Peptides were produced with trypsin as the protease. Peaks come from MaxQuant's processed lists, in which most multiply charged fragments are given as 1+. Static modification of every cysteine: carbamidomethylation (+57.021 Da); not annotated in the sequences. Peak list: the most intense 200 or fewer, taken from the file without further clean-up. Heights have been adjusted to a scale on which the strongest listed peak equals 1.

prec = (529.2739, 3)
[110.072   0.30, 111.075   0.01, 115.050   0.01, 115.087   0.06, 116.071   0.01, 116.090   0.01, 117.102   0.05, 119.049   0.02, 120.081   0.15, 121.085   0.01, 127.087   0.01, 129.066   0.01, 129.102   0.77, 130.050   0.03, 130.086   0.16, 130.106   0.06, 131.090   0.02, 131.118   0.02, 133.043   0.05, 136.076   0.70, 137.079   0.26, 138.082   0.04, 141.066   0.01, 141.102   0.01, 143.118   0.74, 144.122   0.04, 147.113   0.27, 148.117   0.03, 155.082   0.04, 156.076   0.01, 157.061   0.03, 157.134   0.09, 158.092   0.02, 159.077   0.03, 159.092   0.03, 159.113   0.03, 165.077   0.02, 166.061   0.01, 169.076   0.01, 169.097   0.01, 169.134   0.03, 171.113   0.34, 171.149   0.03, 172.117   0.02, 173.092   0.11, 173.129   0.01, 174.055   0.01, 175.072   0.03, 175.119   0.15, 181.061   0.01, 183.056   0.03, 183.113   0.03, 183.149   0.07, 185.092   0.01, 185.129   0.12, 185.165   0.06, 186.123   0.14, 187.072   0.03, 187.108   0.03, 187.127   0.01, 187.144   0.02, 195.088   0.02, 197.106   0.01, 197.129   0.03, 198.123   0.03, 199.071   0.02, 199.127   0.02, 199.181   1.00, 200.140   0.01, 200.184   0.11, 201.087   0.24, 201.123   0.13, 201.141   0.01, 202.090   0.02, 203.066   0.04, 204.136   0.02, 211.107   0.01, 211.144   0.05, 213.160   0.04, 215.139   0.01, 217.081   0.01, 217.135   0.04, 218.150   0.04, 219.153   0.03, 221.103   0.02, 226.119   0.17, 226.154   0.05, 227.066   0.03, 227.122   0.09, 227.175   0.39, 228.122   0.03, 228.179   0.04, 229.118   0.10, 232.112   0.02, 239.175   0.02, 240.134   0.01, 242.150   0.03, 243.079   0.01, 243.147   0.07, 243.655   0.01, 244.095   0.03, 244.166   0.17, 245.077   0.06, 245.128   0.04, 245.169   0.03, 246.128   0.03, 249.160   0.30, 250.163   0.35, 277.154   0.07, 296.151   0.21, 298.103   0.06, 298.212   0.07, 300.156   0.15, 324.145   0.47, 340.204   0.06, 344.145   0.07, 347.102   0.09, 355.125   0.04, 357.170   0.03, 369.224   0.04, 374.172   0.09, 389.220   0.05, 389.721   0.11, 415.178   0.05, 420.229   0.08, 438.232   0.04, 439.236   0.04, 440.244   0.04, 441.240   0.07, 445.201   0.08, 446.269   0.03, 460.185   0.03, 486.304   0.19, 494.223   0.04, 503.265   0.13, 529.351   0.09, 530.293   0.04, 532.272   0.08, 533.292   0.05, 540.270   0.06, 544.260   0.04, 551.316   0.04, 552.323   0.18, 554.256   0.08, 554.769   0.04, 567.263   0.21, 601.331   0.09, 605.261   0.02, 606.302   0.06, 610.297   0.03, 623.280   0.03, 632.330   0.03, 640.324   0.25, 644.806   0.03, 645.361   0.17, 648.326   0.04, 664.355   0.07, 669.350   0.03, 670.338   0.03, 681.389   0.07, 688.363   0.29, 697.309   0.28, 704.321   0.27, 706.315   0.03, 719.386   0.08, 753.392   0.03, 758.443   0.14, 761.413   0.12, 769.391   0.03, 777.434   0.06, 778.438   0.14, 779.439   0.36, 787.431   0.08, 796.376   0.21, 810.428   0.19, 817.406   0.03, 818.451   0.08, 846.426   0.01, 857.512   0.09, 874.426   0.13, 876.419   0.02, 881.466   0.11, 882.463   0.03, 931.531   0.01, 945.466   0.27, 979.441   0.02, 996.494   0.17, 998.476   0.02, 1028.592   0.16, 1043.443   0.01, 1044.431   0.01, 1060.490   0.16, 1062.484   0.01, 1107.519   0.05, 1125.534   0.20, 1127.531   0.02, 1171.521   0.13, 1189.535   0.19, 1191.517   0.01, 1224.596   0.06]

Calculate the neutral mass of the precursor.
1584.800 Da. Working: subtract the proton mass 1.00728 from the m/z, then multiply by 3.

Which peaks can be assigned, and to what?
110.072 imm H | 111.075 imm H isotope | 129.102 y1-H2O | 130.086 y1-NH3 | 130.106 y1-H2O isotope | 131.090 y1-NH3 isotope | 133.043 imm C(cam) | 147.113 y1 | 148.117 y1 isotope | 199.181 a2 | 200.184 a2 isotope | 227.175 b2 | 228.179 b2 isotope | 242.150 internal AGI | 244.095 internal DAG | 298.212 b3 | 300.156 internal AVE | 344.145 internal VED | 420.229 y3 | 503.265 y4-CH4SO | 567.263 y4 | 640.324 y5-CH4SO | 644.806 y11 2+ | 704.321 y5 | 810.428 y7-CH4SO | 817.406 y6 | 874.426 y7 | 881.466 y8-CH4SO | 882.463 y8-CH4SO isotope | 945.466 y8 | 996.494 y9-CH4SO | 1060.490 y9 | 1125.534 y10-CH4SO | 1171.521 y10-H2O | 1189.535 y10 | 1224.596 y11-CH4SO

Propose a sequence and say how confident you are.
- LLAVEDAGIHM[Oxidation]CLK | 0.99

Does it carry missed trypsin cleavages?
Zero.

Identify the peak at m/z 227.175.
m/z 227.175, ion b2, the first 2 residues (LL), charge 1+.

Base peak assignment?
The identity of the m/z 199.181 peak is a2: the first 2 residues (LL), charge 1+, minus CO.

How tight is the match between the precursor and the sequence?
That is an error of -0.3 ppm, since the calculated m/z is 529.2741.